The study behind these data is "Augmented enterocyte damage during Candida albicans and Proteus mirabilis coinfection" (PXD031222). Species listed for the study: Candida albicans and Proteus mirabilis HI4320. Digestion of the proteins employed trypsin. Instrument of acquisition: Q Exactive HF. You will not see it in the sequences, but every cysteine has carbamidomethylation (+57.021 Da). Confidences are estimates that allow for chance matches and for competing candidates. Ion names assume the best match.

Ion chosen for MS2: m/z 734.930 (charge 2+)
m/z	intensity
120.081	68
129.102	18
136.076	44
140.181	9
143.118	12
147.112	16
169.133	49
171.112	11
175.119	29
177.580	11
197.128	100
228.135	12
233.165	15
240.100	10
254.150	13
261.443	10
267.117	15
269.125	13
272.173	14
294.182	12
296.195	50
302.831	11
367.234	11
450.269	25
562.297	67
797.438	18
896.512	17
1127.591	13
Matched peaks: 120.081 -> immonium F, 129.102 -> y1-H2O, 143.118 -> internal-AV-CO, 147.112 -> y1, 169.133 -> a2, 171.112 -> internal-AV, 197.128 -> b2, 228.135 -> internal-VGA, 269.125 -> internal-PGN, 294.182 -> y2, 296.195 -> b3, 367.234 -> b4, 450.269 -> b5-H2O, 562.297 -> y5
Likeliest peptide: (+26.02)-VAVATVGAVLPGNFK (confidence 40%)
Measured neutral mass: 1467.845 Da